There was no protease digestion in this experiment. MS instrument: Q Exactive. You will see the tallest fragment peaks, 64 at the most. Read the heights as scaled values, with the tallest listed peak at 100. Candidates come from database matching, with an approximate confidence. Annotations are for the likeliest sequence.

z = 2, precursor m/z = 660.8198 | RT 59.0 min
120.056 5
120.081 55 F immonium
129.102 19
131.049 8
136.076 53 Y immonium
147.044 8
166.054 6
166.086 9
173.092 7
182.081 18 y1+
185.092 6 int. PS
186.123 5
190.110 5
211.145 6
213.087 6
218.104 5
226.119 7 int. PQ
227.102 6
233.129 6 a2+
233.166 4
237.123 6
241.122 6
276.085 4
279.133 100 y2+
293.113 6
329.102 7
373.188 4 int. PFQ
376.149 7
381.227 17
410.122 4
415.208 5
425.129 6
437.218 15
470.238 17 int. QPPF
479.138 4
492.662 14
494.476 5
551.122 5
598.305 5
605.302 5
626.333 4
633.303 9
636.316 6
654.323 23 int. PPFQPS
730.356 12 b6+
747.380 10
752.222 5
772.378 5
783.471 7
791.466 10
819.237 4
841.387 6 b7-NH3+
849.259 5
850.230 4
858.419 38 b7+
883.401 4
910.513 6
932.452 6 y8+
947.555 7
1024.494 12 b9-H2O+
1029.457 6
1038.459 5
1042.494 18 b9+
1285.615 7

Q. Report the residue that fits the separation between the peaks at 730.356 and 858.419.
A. The spacing of 128.063 matches glutamine (Q), whose residue mass is 128.059.

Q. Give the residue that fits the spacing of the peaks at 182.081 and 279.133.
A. The step is 97.052; proline (P) has residue mass 97.053 and matches it.

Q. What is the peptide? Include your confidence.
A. YPQPPFQPSPY [near certain]

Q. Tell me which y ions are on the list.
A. y1, y2 and y8.

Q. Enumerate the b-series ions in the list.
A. b6, b7 and b9.

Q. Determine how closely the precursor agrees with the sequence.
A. The calculated m/z equals 660.8166; accordingly, the error equals +4.8 ppm.